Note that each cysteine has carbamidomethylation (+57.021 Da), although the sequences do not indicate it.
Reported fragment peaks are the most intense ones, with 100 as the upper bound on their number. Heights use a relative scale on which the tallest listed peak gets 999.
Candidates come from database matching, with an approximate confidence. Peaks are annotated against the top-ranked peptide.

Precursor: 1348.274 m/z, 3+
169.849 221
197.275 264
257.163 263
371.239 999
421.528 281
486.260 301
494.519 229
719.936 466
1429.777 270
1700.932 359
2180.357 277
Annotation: y3 +PVR = 371.239 | y4 +D = 486.260 | y2-NH3 = 257.163
Top candidate: DYHFEYTECDSSGSRWRVAIPNSAVDCSGLPDPVR
Probability correct: 0.60
Other candidates: n/a
Observed mass: 4041.800 Da

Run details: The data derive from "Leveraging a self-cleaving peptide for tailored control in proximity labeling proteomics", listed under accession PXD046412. Taxon: Homo sapiens. The sample: material: cells; extract: streptavidin pull-down of biotinylated proteins. Protease for the digest: trypsin. Note that the instrument was Q Exactive HF. Peaks come from MaxQuant's processed lists, in which most multiply charged fragments are given as 1+.